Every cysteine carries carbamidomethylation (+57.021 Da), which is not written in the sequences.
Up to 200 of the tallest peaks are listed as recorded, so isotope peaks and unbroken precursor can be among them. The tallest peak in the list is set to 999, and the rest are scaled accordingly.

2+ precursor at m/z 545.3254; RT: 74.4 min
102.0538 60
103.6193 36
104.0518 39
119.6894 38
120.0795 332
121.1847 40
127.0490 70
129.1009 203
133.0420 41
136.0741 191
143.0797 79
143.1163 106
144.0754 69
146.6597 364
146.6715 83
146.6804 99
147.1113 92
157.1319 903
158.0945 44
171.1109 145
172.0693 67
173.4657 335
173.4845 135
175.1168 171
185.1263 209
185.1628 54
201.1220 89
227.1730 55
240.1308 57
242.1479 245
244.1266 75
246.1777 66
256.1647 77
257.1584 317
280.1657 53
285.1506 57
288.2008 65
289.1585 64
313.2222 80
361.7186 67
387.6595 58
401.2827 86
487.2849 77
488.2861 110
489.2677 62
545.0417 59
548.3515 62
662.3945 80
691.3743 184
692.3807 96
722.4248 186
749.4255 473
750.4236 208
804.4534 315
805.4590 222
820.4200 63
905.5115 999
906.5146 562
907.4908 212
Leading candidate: AIGVSNFLIR
Assignment confidence: 99%
PTMs: none
Chemical formula: C50H84N14O13
Bonds covered: 8 of 9
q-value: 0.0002
Matched peaks:
120.0795,immonium F
143.1163,int IG-CO
157.1319,a2
171.1109,int IG
175.1168,y1
185.1263,b2
227.1730,int LI
242.1479,b3
244.1266,int GVS
288.2008,y2
401.2827,y3
488.2861,int NFLI
548.3515,y4
662.3945,y5
749.4255,y6
750.4236,y6 isotope
905.5115,y8
906.5146,y8 isotope

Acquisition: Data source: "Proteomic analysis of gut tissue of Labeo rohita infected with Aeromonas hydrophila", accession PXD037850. The sample is from Labeo rohita. Conditions of this sample: material: intestine tissue; treatment: vehicle (PBS injection); time: 48 hours post infection. Peptides were generated by digestion with trypsin. These are HCD spectra acquired on Orbitrap Fusion.